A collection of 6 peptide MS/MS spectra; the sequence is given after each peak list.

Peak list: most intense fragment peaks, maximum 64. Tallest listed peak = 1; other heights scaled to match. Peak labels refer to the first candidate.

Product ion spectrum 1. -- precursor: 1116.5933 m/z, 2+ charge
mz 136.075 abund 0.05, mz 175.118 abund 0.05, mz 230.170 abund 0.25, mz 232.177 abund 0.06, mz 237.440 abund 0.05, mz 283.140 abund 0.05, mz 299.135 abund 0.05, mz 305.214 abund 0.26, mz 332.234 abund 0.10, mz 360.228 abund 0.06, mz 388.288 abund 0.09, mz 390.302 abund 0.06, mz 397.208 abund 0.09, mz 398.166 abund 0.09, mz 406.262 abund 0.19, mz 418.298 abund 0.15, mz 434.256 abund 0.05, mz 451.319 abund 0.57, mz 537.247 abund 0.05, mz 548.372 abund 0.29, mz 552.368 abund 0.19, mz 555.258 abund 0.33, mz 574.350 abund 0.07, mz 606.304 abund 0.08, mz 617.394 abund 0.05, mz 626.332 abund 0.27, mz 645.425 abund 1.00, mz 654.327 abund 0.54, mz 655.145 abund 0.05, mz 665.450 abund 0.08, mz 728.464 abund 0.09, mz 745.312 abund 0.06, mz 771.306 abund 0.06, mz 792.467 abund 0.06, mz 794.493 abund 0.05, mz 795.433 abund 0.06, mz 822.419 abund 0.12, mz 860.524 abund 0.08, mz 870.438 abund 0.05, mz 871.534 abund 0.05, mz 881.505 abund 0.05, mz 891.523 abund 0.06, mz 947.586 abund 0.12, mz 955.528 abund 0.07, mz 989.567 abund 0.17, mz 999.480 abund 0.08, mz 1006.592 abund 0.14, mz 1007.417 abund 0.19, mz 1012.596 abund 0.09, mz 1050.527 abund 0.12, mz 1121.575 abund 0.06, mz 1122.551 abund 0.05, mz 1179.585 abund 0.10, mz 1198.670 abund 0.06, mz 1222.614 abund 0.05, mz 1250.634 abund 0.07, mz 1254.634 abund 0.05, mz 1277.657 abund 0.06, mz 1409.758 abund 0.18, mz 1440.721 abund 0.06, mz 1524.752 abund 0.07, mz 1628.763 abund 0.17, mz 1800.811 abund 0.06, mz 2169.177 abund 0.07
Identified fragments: 136.075 [imm(Y)], 305.214 [tag ion], 397.208 [int PALD], 406.262 [b1], 451.319 [y1], 537.247 [b2-18], 548.372 [y2], 555.258 [b2], 626.332 [a3], 645.425 [y3], 654.327 [b3], 728.464 [y4-64], 792.467 [y4], 822.419 [b5], 891.523 [y5-64], 955.528 [y5], 1050.527 [b7], 1277.657 [b10], 1440.721 [b11]
Top candidate: [+304.2071]-TC[+45.9877]VPALDAGVYM[+15.9949]PPK[+304.2071] (fairly confident, 90%)
Source protein: Elongator complex protein 1 (Elp1, Q7TT37)

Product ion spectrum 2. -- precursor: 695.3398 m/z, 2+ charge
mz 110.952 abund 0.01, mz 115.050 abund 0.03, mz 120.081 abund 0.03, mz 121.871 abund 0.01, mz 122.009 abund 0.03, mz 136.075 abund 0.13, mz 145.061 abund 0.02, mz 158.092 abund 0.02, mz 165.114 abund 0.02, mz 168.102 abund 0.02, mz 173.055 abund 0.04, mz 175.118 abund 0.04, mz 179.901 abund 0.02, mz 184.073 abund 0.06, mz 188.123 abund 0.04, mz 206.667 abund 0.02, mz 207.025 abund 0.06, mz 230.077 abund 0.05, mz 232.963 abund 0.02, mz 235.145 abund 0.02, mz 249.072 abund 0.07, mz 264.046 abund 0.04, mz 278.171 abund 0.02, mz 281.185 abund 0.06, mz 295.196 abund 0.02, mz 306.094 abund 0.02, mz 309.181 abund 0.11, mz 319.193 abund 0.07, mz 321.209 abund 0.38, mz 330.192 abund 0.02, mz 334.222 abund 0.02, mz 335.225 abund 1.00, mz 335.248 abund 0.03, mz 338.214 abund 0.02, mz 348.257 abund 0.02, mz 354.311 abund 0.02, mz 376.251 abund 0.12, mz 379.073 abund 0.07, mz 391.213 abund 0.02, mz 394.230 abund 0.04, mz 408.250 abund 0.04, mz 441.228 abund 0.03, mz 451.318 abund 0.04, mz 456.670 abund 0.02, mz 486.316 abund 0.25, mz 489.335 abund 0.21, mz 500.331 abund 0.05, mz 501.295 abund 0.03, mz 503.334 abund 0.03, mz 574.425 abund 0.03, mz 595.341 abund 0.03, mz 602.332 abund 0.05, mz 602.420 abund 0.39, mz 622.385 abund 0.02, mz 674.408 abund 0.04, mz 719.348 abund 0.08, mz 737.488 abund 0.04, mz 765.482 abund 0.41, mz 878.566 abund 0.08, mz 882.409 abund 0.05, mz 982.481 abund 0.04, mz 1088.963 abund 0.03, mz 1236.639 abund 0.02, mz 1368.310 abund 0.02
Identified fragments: 136.075 [imm(Y)], 230.077 [int GGD], 249.072 [y2], 264.046 [int C[+45.9877]GG], 306.094 [y3], 348.257 [a1], 376.251 [b1], 379.073 [int C[+45.9877]GGD], 489.335 [b2], 574.425 [a3], 602.420 [b3], 737.488 [a4], 765.482 [b4], 878.566 [b5]
Top candidate: [+304.2071]-ALLYLC[+45.9877]GGDD (fairly confident, 90%)
Source protein: Annexin A2 (Anxa2, P07356)

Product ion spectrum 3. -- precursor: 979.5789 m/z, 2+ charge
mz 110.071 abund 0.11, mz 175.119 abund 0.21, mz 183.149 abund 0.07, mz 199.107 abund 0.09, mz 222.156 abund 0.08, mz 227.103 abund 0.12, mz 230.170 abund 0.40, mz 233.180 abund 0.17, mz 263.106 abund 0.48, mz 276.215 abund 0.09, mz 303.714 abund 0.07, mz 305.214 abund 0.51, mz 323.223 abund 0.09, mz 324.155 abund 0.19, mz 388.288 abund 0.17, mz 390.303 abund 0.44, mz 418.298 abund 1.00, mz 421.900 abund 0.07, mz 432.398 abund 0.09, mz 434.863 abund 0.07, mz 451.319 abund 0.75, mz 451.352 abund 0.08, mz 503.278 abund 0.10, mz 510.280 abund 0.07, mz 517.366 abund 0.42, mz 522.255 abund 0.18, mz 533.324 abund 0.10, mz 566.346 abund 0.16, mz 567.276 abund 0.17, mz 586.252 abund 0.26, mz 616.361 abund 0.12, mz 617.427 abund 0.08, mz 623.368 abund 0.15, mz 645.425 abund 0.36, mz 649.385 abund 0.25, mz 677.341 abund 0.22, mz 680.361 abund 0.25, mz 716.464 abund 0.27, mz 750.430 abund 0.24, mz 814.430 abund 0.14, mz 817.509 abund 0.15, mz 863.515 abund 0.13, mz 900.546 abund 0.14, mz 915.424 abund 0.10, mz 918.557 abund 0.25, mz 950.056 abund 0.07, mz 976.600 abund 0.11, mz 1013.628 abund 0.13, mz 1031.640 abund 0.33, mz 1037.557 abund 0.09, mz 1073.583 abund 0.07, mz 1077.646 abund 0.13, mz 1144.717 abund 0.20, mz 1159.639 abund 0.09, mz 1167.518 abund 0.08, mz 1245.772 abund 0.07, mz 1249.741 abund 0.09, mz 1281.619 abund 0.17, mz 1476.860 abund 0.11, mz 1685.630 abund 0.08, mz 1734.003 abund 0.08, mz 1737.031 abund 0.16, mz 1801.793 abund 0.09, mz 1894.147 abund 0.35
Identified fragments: 305.214 [tag ion], 390.303 [a1], 418.298 [b1], 451.319 [y1], 517.366 [b2], 566.346 [y2], 617.427 [a3], 645.425 [b3], 649.385 [y3-64], 716.464 [b4], 750.430 [y4-64], 814.430 [y4], 817.509 [b5], 863.515 [y5-64], 900.546 [b6-18], 918.557 [b6], 976.600 [y6-64], 1013.628 [b7-18], 1031.640 [b7], 1077.646 [y7-64], 1144.717 [b8], 1245.772 [b9], 1476.860 [y11-64]
Top candidate: [TMTpro]-IVQATTLLTM[Oxidation]DK[TMTpro] (confident, 99%)
Chemical formula: C74[13C]14H154N16[15N]4O26S
Calculated mass: 1957.1415 Da
Error: +0.9 ppm
Explained intensity: 52%
Source protein: Afadin (Afdn, Q9QZQ1)
Residues the ladder does not order: none

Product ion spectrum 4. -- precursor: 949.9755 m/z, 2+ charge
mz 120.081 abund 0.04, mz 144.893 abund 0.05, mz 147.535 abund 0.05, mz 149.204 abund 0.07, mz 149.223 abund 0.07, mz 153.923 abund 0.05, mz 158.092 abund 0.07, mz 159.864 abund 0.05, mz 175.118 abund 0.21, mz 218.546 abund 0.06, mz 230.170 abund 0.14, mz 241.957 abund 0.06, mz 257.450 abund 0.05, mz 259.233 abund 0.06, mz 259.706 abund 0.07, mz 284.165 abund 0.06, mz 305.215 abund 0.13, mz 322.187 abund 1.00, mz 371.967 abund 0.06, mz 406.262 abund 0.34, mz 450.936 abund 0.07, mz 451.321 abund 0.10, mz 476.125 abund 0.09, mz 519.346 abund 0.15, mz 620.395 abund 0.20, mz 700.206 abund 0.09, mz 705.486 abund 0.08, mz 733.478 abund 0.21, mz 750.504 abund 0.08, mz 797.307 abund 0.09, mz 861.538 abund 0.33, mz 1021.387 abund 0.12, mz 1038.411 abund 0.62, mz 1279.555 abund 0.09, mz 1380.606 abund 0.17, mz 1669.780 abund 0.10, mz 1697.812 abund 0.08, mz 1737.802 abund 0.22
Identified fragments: 120.081 [imm(F)], 158.092 [y1-17], 175.118 [y1], 305.215 [tag ion], 322.187 [y2], 406.262 [b1], 476.125 [int PC[+45.9877]ND], 519.346 [b2], 620.395 [b3], 705.486 [a4], 733.478 [b4], 797.307 [y6], 861.538 [b5], 1021.387 [y9-17], 1038.411 [y9], 1279.555 [y11], 1380.606 [y12]
Top candidate: [+304.2071]-TITLQPGSPC[+45.9877]NDFR (fairly confident, 90%)
Source protein: Disintegrin and metalloproteinase domain-containing protein 10 (Adam10, O35598)

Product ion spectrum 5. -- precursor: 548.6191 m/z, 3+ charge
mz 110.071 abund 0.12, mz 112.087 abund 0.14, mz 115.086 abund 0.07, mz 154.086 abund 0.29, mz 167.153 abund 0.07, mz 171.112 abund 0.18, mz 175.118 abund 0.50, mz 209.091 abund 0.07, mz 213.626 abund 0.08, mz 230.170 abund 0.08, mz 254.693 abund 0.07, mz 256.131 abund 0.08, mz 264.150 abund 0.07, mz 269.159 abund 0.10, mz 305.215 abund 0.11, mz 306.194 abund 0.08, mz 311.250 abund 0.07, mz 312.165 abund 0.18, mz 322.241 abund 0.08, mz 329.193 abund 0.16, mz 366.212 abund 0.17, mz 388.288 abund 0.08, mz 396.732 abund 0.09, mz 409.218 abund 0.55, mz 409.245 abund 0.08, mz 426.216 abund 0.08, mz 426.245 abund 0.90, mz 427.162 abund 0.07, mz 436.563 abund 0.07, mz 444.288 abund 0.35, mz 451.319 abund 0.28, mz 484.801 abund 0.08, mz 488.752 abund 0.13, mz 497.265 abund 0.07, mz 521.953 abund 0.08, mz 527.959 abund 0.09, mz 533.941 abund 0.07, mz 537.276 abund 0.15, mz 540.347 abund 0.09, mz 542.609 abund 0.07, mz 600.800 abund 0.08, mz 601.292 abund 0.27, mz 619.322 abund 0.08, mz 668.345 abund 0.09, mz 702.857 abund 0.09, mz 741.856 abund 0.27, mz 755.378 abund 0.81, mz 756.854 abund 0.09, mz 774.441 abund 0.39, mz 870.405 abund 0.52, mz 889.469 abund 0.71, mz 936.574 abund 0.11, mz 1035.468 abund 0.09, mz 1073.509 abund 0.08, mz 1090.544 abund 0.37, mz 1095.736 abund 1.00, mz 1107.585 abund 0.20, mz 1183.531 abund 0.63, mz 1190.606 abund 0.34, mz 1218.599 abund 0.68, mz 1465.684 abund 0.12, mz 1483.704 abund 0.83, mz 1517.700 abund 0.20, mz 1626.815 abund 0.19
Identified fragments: 112.087 [imm(R-17)], 175.118 [y1], 213.626 [y4^2], 305.215 [tag ion], 312.165 [y3-17], 329.193 [y3], 409.218 [y4-17], 426.245 [y4], 488.752 [b6^2], 537.276 [y5-17], 542.609 [precursor-18^3], 600.800 [b8-18^2], 601.292 [b8-17^2], 668.345 [y6], 755.378 [y7], 774.441 [b4], 870.405 [y8], 889.469 [b5], 1073.509 [b7-17], 1090.544 [b7], 1183.531 [y11], 1190.606 [a8], 1218.599 [b8]
Top candidate: [TMTpro]-RPTDDSNQPPGR (confident, 99%)
Chemical formula: C61[13C]7H111N21[15N]2O24
Calculated mass: 1642.8348 Da
Error: +0.4 ppm
Explained intensity: 55%
Source protein: Dip2c protein (Dip2c, B2RQ71)
Residues the ladder does not order: P2-D4, P10-G11

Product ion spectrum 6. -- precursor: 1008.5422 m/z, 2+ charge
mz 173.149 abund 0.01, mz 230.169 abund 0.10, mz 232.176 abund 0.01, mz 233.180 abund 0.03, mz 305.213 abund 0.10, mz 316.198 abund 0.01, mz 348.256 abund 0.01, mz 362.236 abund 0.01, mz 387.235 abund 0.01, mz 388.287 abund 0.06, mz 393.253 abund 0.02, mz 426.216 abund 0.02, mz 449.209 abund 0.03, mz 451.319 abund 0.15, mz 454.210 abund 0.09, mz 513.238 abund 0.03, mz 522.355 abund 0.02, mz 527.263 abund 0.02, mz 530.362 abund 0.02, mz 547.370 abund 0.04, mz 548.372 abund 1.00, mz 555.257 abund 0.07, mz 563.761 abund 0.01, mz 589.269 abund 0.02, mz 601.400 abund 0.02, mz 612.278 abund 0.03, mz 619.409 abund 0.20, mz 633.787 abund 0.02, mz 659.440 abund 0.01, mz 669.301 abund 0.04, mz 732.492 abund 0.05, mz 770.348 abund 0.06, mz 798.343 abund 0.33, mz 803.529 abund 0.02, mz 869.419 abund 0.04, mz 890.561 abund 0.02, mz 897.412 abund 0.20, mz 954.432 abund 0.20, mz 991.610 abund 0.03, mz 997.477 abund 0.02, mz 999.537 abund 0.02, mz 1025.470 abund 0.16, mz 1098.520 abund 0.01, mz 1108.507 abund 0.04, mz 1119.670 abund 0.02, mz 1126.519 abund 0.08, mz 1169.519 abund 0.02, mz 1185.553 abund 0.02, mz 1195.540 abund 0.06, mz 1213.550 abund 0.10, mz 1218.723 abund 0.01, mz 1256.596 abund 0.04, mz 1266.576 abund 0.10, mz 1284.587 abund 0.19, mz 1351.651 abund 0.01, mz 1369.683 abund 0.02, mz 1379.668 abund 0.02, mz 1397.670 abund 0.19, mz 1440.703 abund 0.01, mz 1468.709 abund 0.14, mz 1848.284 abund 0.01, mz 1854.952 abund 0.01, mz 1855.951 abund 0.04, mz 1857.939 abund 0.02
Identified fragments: 305.213 [tag ion], 426.216 [a1], 451.319 [y1], 454.210 [b1], 527.263 [a2], 530.362 [y2-18], 548.372 [y2], 555.257 [b2], 601.400 [y3-18], 612.278 [b3], 619.409 [y3], 669.301 [b4], 732.492 [y4], 770.348 [a5], 798.343 [b5], 803.529 [y5], 869.419 [a6], 890.561 [y6], 897.412 [b6], 954.432 [b7], 991.610 [y7], 997.477 [a8], 999.537 [precursor-18^2], 1025.470 [b8], 1098.520 [a9], 1108.507 [b9-18], 1119.670 [y9], 1126.519 [b9], 1185.553 [a10], 1195.540 [b10-18], 1213.550 [b10], 1256.596 [a11], 1266.576 [b11-18], 1284.587 [b11], 1369.683 [a12], 1379.668 [b12-18], 1397.670 [b12], 1440.703 [a13], 1468.709 [b13]
Top candidate: [+304.2071]-C[+45.9877]TGGEVGATSALAPK[+304.2071] (fairly confident, 90%)
Source protein: Large ribosomal subunit protein uL11 (Rpl12, P35979)

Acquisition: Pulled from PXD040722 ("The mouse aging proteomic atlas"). Biological source: Mus musculus. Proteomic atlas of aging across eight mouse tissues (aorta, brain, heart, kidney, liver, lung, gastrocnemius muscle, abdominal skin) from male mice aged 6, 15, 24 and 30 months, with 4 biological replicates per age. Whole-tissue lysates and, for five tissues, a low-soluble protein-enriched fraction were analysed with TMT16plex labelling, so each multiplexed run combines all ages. Digestion was done with trypsin. Source instrument: Orbitrap Fusion Lumos.